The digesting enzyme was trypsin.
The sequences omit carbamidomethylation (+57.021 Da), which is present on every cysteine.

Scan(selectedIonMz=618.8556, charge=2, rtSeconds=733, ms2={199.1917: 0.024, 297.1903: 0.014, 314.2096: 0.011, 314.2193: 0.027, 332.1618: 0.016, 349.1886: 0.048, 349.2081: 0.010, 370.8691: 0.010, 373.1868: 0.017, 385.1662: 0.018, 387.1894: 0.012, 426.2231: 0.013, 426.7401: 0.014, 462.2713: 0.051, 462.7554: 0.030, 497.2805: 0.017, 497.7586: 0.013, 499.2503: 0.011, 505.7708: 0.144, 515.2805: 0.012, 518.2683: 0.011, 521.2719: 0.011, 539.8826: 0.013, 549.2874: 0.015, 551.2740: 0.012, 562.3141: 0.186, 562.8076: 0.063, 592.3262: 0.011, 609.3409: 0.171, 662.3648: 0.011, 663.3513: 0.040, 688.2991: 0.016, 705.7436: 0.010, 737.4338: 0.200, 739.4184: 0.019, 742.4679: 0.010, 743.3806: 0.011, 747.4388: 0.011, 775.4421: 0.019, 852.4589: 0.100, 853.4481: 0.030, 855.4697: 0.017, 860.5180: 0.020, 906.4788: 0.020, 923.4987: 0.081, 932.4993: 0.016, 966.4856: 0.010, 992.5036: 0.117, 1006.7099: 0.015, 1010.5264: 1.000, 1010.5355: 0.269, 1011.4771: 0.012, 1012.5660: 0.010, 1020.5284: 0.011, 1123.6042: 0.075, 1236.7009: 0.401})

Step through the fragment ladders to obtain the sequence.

The precursor's neutral mass is 1235.697 Da, given m/z 618.8556 and charge 2+.

From a start of water plus a proton (19.018), the y ions read from the C-terminal end:
y 349.1886: +330.1708 = a gap, left open
y 462.2713: +113.0827 = L/I
y 609.3409: +147.0696 = F
y 737.4338: +128.0929 = K
y 852.4589: +115.0251 = D
y 923.4987: +71.0398 = A
y 1010.5264: +87.0277 = S
y 1123.6042: +113.0778 = L/I
The last y ion falls 113.10 short of MH+, which corresponds to L/I

b ladder (N-terminus first), start = proton (1.007):
b 314.2096: +313.2023 = a gap, left open
b 775.4421: +461.2325 = a gap, left open

Combined: LLSADKFL{330.1708}. These steps give only the mass of each gap. Mass does not tell L from I, so L stands for either.

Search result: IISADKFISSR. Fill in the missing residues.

Gap 330.1708 -> SSR (330.165)
Its calculated mass is 1235.687 Da, and the precursor gives 1235.697.

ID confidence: 99%
Peak assignments:
314.2096  b(3)
332.1618  y(3)-NH3
349.1886  y(3)
387.1894  int ISAD
426.7401  y(7)^2+
462.2713  y(4)
505.7708  y(9)^2+
562.3141  y(10)^2+
609.3409  y(5)
737.4338  y(6)
775.4421  b(7)
852.4589  y(7)
906.4788  y(8)-NH3
923.4987  y(8)
992.5036  y(9)-H2O
1010.5264  y(9)
1123.6042  y(10)
1236.7009  p